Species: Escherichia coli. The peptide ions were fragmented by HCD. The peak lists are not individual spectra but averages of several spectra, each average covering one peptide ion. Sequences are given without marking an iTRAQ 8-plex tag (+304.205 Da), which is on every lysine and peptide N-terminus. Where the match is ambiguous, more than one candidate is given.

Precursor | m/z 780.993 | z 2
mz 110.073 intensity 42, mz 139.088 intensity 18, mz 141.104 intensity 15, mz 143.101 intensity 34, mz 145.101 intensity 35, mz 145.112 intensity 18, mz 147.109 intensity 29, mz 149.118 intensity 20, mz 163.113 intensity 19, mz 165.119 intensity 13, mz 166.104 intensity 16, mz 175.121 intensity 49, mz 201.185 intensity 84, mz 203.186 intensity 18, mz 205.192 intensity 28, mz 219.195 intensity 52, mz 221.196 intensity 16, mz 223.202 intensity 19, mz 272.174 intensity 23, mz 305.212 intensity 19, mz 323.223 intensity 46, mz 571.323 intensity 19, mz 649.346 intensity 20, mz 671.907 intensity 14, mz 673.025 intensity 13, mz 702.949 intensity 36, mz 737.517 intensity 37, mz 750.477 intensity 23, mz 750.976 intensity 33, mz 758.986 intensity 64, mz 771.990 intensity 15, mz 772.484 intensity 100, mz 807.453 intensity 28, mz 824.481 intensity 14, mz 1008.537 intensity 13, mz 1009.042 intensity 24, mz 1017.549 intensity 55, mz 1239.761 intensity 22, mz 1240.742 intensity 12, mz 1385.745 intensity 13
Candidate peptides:
1. KPRPTTPR (0.99)
Modified residues: only the fixed ones; Elemental formula: C55[13C]14H121N21[15N]2O17; Theoretical neutral mass: 1559.9721 Da; Backbone bonds with an ion: 4 of 7; Source protein: RNA chaperone ProQ (proQ, P45577); Species: Escherichia coli; Order not shown by the fragments: P2-R3, P4-T6
Peak labels:
  772.48 p-NH3++
  175.12 y1
  737.52 b1
  807.45 y7-NH3
  272.17 y2
  305.21 intact tag
  571.32 y5
  771.99 p-H2O++
  824.48 y7